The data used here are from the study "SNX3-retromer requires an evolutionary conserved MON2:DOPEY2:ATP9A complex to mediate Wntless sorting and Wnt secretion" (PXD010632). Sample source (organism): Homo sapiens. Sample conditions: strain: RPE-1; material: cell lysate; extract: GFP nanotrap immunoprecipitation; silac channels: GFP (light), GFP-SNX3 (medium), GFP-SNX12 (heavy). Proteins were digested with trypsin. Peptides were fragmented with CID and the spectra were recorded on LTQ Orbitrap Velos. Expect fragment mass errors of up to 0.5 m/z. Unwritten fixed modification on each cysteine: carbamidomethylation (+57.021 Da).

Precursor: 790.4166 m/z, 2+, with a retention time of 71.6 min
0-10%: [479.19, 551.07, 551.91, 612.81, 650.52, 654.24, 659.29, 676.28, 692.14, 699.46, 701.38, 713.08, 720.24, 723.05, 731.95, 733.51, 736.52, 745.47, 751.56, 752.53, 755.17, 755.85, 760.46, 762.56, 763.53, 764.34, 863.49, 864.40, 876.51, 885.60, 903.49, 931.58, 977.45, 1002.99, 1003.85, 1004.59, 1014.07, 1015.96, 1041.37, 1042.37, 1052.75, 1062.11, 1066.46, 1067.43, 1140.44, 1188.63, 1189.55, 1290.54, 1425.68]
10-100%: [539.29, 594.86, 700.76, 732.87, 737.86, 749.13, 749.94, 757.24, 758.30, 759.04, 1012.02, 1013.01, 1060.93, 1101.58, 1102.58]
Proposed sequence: DM[Oxidation]ESPTK[Label:13C(6)15N(2)]LDVTLAK[Label:13C(6)15N(2)], probability 0.99
Mods: oxidation on M2, a heavy SILAC label on K7 and a heavy SILAC label on K14
Calculated mass: 1578.8146 Da
Intensity explained: 23%
Cleavages seen: 9 of 13
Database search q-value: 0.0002
Protein: Microtubule-associated protein 4 (MAP4, P27816)
Organism: Homo sapiens
Measured neutral mass: 1578.819 Da
Order not fixed by the main ion series: M2-E3, K7-L8, T11-A13
Fragment annotation:
ion	m/z
b4	479.19
y5	539.29
y11²⁺	594.86
y6	654.24
y13²⁺	732.87
y8	903.49
y9	1004.59
b9	1041.37
b9 M+1	1042.37
y10	1101.58
y10 M+1	1102.58
b10	1140.44
y11	1188.63
y11 M+1	1189.55
b13	1425.68